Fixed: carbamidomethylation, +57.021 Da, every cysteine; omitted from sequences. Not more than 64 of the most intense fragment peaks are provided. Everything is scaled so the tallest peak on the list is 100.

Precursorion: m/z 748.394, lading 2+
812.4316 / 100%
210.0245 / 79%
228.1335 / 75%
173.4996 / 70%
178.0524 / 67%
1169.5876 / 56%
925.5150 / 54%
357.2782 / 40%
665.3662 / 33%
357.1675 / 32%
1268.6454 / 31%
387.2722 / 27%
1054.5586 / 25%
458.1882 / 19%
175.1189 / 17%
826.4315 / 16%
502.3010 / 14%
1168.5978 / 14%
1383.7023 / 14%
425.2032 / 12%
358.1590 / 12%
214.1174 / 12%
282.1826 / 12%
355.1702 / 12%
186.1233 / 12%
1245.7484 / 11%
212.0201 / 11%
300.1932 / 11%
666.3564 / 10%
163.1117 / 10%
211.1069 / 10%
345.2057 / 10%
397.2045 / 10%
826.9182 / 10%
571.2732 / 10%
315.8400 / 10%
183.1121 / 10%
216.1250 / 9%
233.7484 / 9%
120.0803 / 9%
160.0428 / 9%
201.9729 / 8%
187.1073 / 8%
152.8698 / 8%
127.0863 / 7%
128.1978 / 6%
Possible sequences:
1) INVN(+0.98)EIFYDLVR	high
Modified residues: deamidation on N4 | Elemental formula: C69H106N16O21 | Calculated mass: 1494.7718 Da | Share of listed intensity explained: 50% | Cleavages seen: 9 of 11 | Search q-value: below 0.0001 | Precursor neutral mass: 1494.773 Da | Order not shown by the fragments: I1-N2, L10-V11
Ions assigned: {"immonium F": 120.0803, "y1": 175.1189, "internal NV-CO": 186.1233, "b2-NH3": 211.1069, "internal NV": 214.1174, "b2": 228.1335, "internal N(+0.98)EI": 358.1590, "y3": 387.2722, "b4-NH3": 425.2032, "internal NVN(+0.98)E": 458.1882, "y4": 502.3010, "b5": 571.2732, "y5": 665.3662, "y6": 812.4316, "y7": 925.5150, "y8": 1054.5586, "y9": 1169.5876, "y10": 1268.6454}

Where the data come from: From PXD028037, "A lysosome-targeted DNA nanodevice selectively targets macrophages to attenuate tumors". The sample material stems from Mus musculus. Protease for the digest: trypsin. Setup: Orbitrap Fusion Lumos, HCD.